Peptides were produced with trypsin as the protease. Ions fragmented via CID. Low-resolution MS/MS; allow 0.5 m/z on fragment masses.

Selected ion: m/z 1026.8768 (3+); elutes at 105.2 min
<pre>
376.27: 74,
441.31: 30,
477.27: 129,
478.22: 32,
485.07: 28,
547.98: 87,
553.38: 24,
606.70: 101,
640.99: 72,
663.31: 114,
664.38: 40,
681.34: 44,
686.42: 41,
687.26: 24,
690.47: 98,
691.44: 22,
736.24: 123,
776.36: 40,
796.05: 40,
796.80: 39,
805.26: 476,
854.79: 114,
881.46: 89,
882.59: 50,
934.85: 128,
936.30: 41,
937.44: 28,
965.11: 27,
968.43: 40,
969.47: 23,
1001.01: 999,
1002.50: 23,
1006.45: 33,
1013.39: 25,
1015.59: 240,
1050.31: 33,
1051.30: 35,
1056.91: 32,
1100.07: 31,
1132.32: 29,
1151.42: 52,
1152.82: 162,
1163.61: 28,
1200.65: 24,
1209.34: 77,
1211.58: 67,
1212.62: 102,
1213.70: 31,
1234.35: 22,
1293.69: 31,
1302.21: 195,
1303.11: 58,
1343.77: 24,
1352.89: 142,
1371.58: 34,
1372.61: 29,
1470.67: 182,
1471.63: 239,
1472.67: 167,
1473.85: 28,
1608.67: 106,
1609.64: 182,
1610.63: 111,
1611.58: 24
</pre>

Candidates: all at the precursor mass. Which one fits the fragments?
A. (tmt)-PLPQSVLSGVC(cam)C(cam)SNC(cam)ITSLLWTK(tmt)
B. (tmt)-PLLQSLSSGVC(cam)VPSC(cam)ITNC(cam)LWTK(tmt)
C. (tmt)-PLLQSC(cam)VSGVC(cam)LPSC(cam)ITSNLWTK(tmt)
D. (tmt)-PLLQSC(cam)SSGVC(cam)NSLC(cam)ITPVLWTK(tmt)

B, (tmt)-PLLQSLSSGVC(cam)VPSC(cam)ITNC(cam)LWTK(tmt).

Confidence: 99%
Peak assignments: 376.27 [y1] | 477.27 [y2] | 478.22 [y2 iso1] | 553.38 [b3] | 663.31 [y3] | 681.34 [b4] | 686.42 [b11++] | 736.24 [b12++] | 776.36 [y4] | 805.26 [y11++] | 854.79 [y12++] | 881.46 [b6] | 882.59 [b6 iso1] | 934.85 [y13++] | 936.30 [y5] | 937.44 [y5 iso1] | 968.43 [b7] | 969.47 [b7 iso1] | 1211.58 [b10] | 1371.58 [b11] | 1372.61 [b11 iso1] | 1470.67 [b12] | 1608.67 [y11]